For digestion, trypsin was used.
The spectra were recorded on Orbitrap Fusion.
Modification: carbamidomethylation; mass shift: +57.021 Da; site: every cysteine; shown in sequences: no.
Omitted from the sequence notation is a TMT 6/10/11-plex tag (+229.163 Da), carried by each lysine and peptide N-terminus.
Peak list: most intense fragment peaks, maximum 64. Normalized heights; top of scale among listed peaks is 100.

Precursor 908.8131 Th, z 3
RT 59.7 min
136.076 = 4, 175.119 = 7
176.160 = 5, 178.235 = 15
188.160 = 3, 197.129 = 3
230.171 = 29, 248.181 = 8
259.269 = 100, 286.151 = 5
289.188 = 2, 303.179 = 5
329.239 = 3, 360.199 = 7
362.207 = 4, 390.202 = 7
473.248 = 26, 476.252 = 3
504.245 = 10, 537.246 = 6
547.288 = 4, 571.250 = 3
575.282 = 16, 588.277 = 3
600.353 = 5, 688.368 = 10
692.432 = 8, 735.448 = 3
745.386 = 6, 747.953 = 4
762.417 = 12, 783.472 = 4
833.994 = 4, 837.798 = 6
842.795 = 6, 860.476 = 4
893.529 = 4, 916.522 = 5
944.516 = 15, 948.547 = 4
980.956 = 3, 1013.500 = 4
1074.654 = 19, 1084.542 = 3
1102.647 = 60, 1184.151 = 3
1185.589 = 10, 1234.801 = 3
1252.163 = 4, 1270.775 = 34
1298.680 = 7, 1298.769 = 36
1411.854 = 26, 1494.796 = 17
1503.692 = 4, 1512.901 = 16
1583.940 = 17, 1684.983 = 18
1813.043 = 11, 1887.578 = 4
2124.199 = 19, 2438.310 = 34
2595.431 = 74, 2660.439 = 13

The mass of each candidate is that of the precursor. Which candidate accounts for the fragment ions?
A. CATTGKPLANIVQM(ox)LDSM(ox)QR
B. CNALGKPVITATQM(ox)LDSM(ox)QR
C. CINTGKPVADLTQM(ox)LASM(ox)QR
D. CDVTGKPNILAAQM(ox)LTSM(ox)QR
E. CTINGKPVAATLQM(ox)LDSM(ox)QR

B (CNALGKPVITATQM(ox)LDSM(ox)QR).

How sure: 0.99
Interpreted peaks:
* 1102.647 = b6
* 1298.769 = b8
* 1270.775 = a8
* 230.171 = tag ion
* 473.248 = y4-CH4SO
* 1411.854 = b9
* 1074.654 = a6
* 2124.199 = b16-CH4SO
* 1684.983 = b12
* 1583.940 = b11
* 575.282 = b3
* 1512.901 = b10
* 1813.043 = b13
* 688.368 = b4
* 504.245 = b2
* 390.202 = b1
* 175.119 = y1
* 745.386 = b5
* 537.246 = y4
* 600.353 = b7^2
* 303.179 = y2
* 286.151 = y2-NH3
* 547.288 = a3
* 362.207 = a1
* 783.472 = b11-H2O^2
* 833.994 = b12-H2O^2
* 747.953 = b10-H2O^2
* 476.252 = a2
* 571.250 = y9^2
* 588.277 = y5-CH4SO